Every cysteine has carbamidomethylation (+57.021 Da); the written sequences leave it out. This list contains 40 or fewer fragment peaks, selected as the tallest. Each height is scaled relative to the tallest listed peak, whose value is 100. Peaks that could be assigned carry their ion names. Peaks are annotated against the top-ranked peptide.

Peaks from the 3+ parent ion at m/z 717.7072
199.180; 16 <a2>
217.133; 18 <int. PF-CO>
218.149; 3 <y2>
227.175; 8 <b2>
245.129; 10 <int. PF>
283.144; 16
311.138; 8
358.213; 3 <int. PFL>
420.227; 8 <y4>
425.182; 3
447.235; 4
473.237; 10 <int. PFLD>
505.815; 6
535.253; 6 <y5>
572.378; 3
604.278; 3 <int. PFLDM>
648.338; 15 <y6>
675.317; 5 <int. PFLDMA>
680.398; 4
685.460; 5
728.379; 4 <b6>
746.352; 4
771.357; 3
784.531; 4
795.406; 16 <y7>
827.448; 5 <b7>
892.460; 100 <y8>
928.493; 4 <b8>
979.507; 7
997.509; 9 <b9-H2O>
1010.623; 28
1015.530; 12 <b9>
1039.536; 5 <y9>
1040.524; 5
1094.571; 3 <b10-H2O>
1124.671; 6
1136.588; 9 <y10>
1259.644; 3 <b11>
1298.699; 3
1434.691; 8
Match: LLEDKEVTSPFPFLDMAAK 99%
PTMs: none; Chemical formula: C99H155N21O30S; Calculated mass: 2150.0969 Da; Error: +1.3 ppm; Explained intensity: 70%; Bond coverage: 12 of 18; Protein: non-specific serine/threonine protein kinase (SMACR_03134, A0A8S9A0L4); Measured neutral mass: 2150.100 Da; Residues the ladder does not order: E3-E6, M16-A17, A18-K19
Probable co-eluting peptide: FYNPEVIQLIAK [z=2] - b2 311.138, b3 425.182, y5 572.378, y6 685.460, y7 784.531, y9 1010.623, y10 1124.671

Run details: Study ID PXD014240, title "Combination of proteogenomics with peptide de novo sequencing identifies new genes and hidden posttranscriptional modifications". Source species: Sordaria macrospora. Sample conditions: strain: R19027 (wild type); genotype: wild type; genome: PRJNA391581; material: mycelium; time: 7 days; medium: BMM liquid medium; method: trypsin digestion, pH 8. Proteins were digested with trypsin.